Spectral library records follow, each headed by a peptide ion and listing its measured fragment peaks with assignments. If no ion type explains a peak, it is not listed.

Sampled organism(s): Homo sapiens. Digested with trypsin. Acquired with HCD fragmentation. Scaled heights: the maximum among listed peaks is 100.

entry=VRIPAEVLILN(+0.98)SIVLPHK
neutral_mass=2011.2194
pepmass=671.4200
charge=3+
* 129.103:7 [y1-H2O]
* 130.086:2 [y1-NH3]
* 147.113:2 [y1]
* 185.165:2 [int VL-CO]
* 199.181:9 [int LI-CO]
* 211.145:3 [int IP]
* 213.160:2 [int VL]
* 227.175:3 [int LI]
* 229.119:2 [int EV]
* 235.119:15 [int PH]
* 266.160:3 [y2-H2O]
* 284.172:12 [y2]
* 298.141:3 [int PAE]
* 316.150:3 [int LN(+0.98)S]
* 333.701:3 [b6(2+)]
* 363.213:7 [y3-H2O]
* 381.224:68 [y3]
* 383.234:24 [b7(2+)]
* 411.225:2 [int IPAE]
* 439.775:16 [b8(2+)]
* 454.762:4 [y8(2+)]
* 494.309:14 [y4]
* 496.315:6 [b9(2+)]
* 511.304:7 [y9(2+)]
* 593.378:11 [y5]
* 666.392:43 [b6]
* 706.460:7 [y6]
* 737.464:7 [a7]
* 765.461:93 [b7]
* 793.500:15 [y7]
* 850.545:14 [a8]
* 878.543:100 [b8]
* 890.497:6 [y8-H2O]
* 891.501:7 [y8-NH3]
* 908.518:75 [y8]
* 963.631:16 [a9]
* 991.627:46 [b9]
* 1021.606:45 [y9]
* 1104.715:3 [b10]
* 1134.691:12 [y10]
Estimated probability: 90%

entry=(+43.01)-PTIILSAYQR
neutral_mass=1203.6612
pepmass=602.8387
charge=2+
* 136.076:5 [imm(Y)]
* 141.066:5 [b1]
* 173.129:3 [int LS-CO]
* 175.119:9 [y1]
* 201.125:6 [int LS]
* 224.102:29 [b2-H2O]
* 242.113:34 [b2]
* 303.178:5 [y2]
* 337.186:47 [b3-H2O]
* 355.197:42 [b3]
* 466.240:8 [y3]
* 468.280:16 [b4]
* 537.280:16 [y4]
* 624.304:55 [y5]
* 737.392:76 [y6]
* 832.457:5 [y7-H2O]
* 850.475:100 [y7]
* 963.565:18 [y8]
Estimated probability: 99%

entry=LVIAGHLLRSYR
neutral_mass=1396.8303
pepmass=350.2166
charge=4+
* 110.072:5 [imm(H)]
* 157.134:5 [int IA-CO]
* 167.094:2 [int GH-CO]
* 175.120:7 [y1]
* 185.130:2 [int IA]
* 185.166:31 [a2]
* 195.088:4 [int GH]
* 213.160:5 [b2]
* 251.152:1 [int HL]
* 266.126:6 [int AGH]
* 308.173:2 [int GHL]
* 315.520:4 [y7(3+)]
* 334.527:4 [y8(3+)]
* 347.705:2 [y5(2+)]
* 358.204:4 [y9(3+)]
* 379.210:2 [int IAGH]
* 395.903:1 [y10(3+)]
* 404.247:7 [y6(2+)]
* 425.215:3 [y3]
* 464.262:5 [y7-NH3(2+)]
* 472.777:5 [y7(2+)]
* 492.775:3 [y8-NH3(2+)]
* 501.287:33 [y8(2+)]
* 527.801:2 [y9-H2O(2+)]
* 528.294:9 [y9-NH3(2+)]
* 536.807:100 [y9(2+)]
* 564.291:2 [y4-NH3]
* 584.838:2 [y10-NH3(2+)]
* 593.349:12 [y10(2+)]
* 677.375:7 [y5-NH3]
* 790.461:7 [y6-NH3]
Estimated probability: 99%